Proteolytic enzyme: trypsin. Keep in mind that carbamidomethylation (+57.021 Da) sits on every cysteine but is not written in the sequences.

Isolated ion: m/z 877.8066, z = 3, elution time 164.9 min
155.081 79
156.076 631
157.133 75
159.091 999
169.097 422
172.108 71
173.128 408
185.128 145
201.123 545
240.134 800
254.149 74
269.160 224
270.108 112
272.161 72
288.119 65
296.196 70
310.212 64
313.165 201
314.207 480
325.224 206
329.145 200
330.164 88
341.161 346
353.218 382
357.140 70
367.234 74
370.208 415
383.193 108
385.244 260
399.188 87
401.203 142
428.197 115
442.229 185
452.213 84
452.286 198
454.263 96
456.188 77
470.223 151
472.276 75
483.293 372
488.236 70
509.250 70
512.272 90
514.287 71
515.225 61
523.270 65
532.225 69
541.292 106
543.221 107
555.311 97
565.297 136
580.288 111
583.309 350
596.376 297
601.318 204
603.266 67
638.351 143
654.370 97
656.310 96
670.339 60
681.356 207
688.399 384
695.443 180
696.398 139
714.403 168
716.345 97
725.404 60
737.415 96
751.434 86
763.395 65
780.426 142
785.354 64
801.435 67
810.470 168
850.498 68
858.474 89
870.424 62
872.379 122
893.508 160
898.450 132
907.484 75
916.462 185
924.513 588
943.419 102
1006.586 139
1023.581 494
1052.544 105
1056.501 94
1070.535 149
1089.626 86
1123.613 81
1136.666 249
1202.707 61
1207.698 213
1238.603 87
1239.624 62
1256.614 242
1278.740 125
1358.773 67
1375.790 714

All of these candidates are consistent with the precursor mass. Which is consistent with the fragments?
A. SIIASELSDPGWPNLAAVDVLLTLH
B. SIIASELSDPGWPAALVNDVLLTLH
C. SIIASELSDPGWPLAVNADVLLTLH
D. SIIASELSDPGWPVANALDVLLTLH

B. The b and y ions that match come to 21 for A, 25 for B, 21 for C and 21 for D.

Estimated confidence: confident
Interpreted peaks: internal-PG at 155.081, y1+ at 156.076, internal-IA-CO at 157.133, Imm-W at 159.091, internal-PA at 169.097, a2+ at 173.128, internal-IA at 185.128, b2+ at 201.123, internal-PAA at 240.134, internal-IAS-H2O at 254.149, y2+ at 269.160, internal-DPG at 270.108, internal-IAS at 272.161, internal-ASE at 288.119, b3-H2O+ at 296.196, b3+ at 314.207, internal-VND at 329.145, internal-SEL at 330.164, internal-PGW at 341.161, internal-PAAL at 353.218, internal-SDPG at 357.140, b4-H2O+ at 367.234, y3+ at 370.208, b4+ at 385.244, internal-IASE at 401.203, internal-LVND at 442.229, internal-PAALV at 452.286, b5-H2O+ at 454.263, internal-DPGW at 456.188, b5+ at 472.276, y4+ at 483.293, internal-PGWPA at 509.250, internal-PGWPAA at 580.288, b6-H2O+ at 583.309, y5+ at 596.376, b6+ at 601.318, y13++ at 688.399, y6+ at 695.443, b7-H2O+ at 696.398, b7+ at 714.403, b8+ at 801.435, y7+ at 810.470, y16++ at 858.474, b9-H2O+ at 898.450, y8-NH3+ at 907.484, b9+ at 916.462, y8+ at 924.513, y9+ at 1023.581, b11+ at 1070.535, y10+ at 1136.666, y11+ at 1207.698, b12-H2O+ at 1238.603, b12+ at 1256.614, y12+ at 1278.740, y13-NH3+ at 1358.773, y13+ at 1375.790